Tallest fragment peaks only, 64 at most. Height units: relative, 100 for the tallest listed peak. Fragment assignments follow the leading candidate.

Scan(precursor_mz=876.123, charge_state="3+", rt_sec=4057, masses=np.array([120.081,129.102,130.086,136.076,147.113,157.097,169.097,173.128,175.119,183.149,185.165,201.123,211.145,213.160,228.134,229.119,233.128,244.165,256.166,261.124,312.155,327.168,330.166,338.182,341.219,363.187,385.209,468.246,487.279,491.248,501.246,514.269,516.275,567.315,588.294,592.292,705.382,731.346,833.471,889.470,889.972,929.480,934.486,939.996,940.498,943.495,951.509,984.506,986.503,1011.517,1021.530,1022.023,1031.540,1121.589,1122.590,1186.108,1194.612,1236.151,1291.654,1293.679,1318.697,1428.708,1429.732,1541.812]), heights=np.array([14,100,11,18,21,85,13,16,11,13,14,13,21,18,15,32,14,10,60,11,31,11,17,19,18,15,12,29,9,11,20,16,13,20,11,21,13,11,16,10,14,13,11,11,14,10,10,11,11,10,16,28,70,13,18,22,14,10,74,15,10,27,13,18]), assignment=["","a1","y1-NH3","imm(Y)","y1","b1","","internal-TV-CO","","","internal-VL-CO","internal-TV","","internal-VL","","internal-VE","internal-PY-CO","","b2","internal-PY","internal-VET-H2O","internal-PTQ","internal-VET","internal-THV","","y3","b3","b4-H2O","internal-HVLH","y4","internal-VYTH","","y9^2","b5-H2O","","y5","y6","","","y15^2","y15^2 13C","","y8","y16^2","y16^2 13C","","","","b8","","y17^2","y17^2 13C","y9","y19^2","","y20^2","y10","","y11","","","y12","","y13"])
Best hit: [Carbamyl]-IVETVYTHVLHPYPTQITQSEK
Confidence: 99%
Mods: carbamylation on the N-terminus | Formula: C119H184N30O37 | Share of listed intensity explained: 78% | Source protein: Dolichyl-diphosphooligosaccharide--protein glycosyltransferase subunit 1 (RPN1, P04843) | Neutral mass: 2625.347 Da | Residues the ladder does not order: T4-V5, T15-Q16, S20-E21

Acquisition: Sample species: Homo sapiens. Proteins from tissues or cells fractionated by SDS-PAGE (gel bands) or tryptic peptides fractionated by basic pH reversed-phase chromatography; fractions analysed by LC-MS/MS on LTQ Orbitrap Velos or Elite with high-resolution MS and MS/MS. Recorded for this sample: clinical group: histologically normal; time: adult; material: monocytes; extract: basic reversed-phase peptide fractionation; method: basic reversed-phase fractionation, LTQ Orbitrap Elite; fraction: 05. The method of fragmentation was HCD.